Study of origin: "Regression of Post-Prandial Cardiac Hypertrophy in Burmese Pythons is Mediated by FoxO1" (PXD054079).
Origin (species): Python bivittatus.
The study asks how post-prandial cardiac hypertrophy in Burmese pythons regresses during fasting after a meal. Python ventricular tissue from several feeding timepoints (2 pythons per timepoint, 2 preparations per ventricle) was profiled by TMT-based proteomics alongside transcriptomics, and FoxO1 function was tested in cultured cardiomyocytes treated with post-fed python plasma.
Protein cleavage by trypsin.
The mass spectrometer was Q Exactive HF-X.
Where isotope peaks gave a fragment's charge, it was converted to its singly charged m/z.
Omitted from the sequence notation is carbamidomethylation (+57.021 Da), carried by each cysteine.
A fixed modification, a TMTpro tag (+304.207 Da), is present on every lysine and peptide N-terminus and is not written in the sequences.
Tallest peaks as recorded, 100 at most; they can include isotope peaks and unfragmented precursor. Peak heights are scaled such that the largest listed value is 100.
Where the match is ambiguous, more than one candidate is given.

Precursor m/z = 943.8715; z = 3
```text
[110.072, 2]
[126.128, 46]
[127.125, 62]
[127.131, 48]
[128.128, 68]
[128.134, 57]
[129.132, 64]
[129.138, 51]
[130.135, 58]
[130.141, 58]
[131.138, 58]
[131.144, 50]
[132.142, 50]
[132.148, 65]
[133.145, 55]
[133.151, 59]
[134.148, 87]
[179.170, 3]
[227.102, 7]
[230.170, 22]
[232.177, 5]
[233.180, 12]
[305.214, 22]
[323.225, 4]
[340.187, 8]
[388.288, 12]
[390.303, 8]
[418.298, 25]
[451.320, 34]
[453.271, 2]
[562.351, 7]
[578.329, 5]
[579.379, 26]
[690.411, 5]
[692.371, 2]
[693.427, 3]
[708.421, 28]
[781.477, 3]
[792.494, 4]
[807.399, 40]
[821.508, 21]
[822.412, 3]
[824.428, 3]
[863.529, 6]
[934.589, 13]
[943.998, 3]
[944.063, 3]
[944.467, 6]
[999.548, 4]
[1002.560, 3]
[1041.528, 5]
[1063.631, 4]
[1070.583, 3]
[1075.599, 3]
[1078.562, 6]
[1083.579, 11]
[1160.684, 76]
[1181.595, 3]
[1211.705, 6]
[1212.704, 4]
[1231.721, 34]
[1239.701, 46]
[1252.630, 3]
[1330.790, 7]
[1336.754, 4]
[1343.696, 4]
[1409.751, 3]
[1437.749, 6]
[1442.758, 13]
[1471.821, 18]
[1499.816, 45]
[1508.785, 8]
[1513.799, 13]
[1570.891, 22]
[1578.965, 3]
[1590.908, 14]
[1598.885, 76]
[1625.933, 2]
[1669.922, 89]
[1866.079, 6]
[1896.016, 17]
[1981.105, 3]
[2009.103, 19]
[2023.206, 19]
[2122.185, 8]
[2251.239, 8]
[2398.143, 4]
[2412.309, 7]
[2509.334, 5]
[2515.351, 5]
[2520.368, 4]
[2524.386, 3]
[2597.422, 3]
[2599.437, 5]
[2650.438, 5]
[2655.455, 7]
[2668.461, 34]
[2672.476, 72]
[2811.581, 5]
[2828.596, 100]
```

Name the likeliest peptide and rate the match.
ICGGDKPYVAPELLEQK (0.99)

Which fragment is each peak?
* 1669.922 = b10
* 134.148 = reporter ion
* 1160.684 = y7
* 1598.885 = b9
* 128.128 = reporter ion
* 132.148 = reporter ion
* 129.132 = reporter ion
* 127.125 = reporter ion
* 133.151 = reporter ion
* 131.138 = reporter ion
* 130.141 = reporter ion
* 130.135 = reporter ion
* 128.134 = reporter ion
* 133.145 = reporter ion
* 129.138 = reporter ion
* 132.142 = reporter ion
* 131.144 = reporter ion
* 127.131 = reporter ion
* 1239.701 = b6
* 126.128 = reporter ion
* 1499.816 = b8
* 807.399 = b5
* 1231.721 = y8
* 451.320 = y1
* 708.421 = y3
* 579.379 = y2
* 418.298 = b1
* 305.214 = intact tag
* 1570.891 = a9
* 821.508 = y4
* 2023.206 = y12
* 2009.103 = b13
* 1471.821 = a8
* 1896.016 = b12
* 1590.908 = y11
* 934.589 = y5
* 2251.239 = b15
* 340.187 = internal-PEL
* 390.303 = a1
* 2122.185 = b14
* 1330.790 = y9
* 562.351 = y2-17
* 2412.309 = y16
* 227.102 = internal-PE
* 1211.705 = a6
* 578.329 = b2
* 690.411 = y3-18
* 792.494 = internal-KPYV
* 1063.631 = y6
* 1336.754 = b7
* 1212.704 = a6+i
* 693.427 = internal-KPY
* 1981.105 = a13
* 692.371 = b4
* 453.271 = internal-PELL

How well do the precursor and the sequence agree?
The error is 0.0 ppm, given a calculated m/z of 943.8715.

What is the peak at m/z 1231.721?
For m/z 1231.721, the assignment is y8: the last 8 residues (APELLEQK), charge 1+.